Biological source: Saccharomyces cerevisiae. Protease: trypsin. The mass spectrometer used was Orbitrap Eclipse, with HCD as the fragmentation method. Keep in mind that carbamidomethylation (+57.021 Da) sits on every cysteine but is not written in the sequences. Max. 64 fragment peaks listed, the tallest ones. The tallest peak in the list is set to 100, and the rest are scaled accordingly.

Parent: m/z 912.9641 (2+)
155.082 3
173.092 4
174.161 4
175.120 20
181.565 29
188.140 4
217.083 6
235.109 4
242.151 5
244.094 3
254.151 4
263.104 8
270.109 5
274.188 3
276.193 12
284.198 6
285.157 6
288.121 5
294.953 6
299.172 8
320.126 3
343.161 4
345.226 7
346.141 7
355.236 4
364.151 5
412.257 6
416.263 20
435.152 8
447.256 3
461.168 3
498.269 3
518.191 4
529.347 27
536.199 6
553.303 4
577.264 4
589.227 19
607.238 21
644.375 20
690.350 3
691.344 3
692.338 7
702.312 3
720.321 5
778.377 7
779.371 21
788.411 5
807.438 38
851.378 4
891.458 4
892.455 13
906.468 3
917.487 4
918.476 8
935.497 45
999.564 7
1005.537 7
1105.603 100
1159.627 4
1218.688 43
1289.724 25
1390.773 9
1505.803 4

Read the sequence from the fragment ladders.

The precursor has m/z 912.9641 and charge 2+, which gives a neutral mass of 1823.914 Da.

y ions in order from the C-terminus, measured from water plus a proton (19.018):
y1 175.120: +156.102 = R
y? 345.226: +170.106 = a gap that could be A + V, or G + L/I
y? 416.263: +71.037 = A
y? 529.347: +113.084 = L/I
y? 644.375: +115.028 = D
y? 807.438: +163.063 = Y
y? 935.497: +128.059 = Q
y? 1105.603: +170.106 = a gap that could be A + V, or G + L/I
y? 1218.688: +113.085 = L/I
y? 1289.724: +71.036 = A
y? 1390.773: +101.049 = T
y? 1505.803: +115.030 = D
Gap from the last y ion to MH+: 319.12 = a gap of unknown composition

b-ion ladder, read starting at the N-terminus, from a single proton (1.007):
b? 320.126: +319.119 = a gap of unknown composition
b? 435.152: +115.026 = D
b? 536.199: +101.047 = T
b? 607.238: +71.039 = A
b? 720.321: +113.083 = L/I

Sequence with mass gaps: (319.119 Da)DTAL(170.106 Da)QYDLA(170.106 Da)R. L stands for leucine or isoleucine, which have the same mass.

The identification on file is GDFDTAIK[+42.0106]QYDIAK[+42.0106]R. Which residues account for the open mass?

319.119 = GDF (calculated 319.117)
170.106 = K[+42.0106] (calculated 170.106)
170.106 = K[+42.0106] (calculated 170.106)
The whole peptide comes to 1823.905 Da, against 1823.914 measured.

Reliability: 90%
Ion assignments: 155.082 = internal TA-H2O; 173.092 = internal TA; 175.120 = y1; 217.083 = internal DT; 235.109 = internal DF-CO; 242.151 = internal AK[+42.0106]; 263.104 = internal DF; 270.109 = internal DTA-H2O; 284.198 = internal IK[+42.0106]; 288.121 = internal DTA; 299.172 = internal K[+42.0106]Q; 320.126 = b3; 345.226 = y2; 346.141 = internal FDT-H2O; 355.236 = internal AIK[+42.0106]; 364.151 = internal FDT; 412.257 = internal IK[+42.0106]Q; 416.263 = y3; 435.152 = b4; 518.191 = b5-H2O; 529.347 = y4; 536.199 = b5; 553.303 = y8++; 577.264 = internal K[+42.0106]QYD; 589.227 = b6-H2O; 607.238 = b6; 644.375 = y5; 702.312 = b7-H2O; 720.321 = b7; 807.438 = y6; 917.487 = y7-H2O; 918.476 = y7-NH3; 935.497 = y7; 1105.603 = y8; 1218.688 = y9; 1289.724 = y10; 1390.773 = y11; 1505.803 = y12